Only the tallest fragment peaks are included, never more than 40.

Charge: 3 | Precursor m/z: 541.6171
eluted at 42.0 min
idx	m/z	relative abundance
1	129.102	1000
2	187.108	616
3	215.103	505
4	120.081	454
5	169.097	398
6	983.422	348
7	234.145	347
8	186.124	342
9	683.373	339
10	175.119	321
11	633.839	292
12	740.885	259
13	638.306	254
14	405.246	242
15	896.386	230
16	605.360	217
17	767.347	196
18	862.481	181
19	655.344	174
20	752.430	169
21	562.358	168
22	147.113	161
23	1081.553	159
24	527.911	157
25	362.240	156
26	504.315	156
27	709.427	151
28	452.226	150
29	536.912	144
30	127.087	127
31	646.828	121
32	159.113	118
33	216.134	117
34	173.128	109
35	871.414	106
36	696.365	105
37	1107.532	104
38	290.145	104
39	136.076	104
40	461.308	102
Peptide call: [+43.0058]-VDVGKDQEFTVKSK
Est. probability: 99%
Molecular formula: C70H115N19O25; Calculated monoisotopic mass: 1621.8312 Da; Bonds covered: 10 of 13; Measured neutral mass: 1621.829 Da; Residues the ladder does not order: G4-K5, D6-E8
Peak labels: 120.08 [immonium F] | 129.10 [y1-H2O] | 147.11 [y1] | 216.13 [y2-H2O] | 234.15 [y2] | 362.24 [y3] | 461.31 [y4] | 562.36 [y5] | 633.84 [y11++] | 683.37 [y12++] | 709.43 [y6] | 740.89 [y13++] | 1081.55 [y9]

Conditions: Species sampled: Homo sapiens. Conditions of this sample: material: saphenous vein tissue; clinical group: varicose vein; extract: 4 M guanidine hydrochloride extract. Digestion protease: trypsin. MS2 fragmentation method: HCD.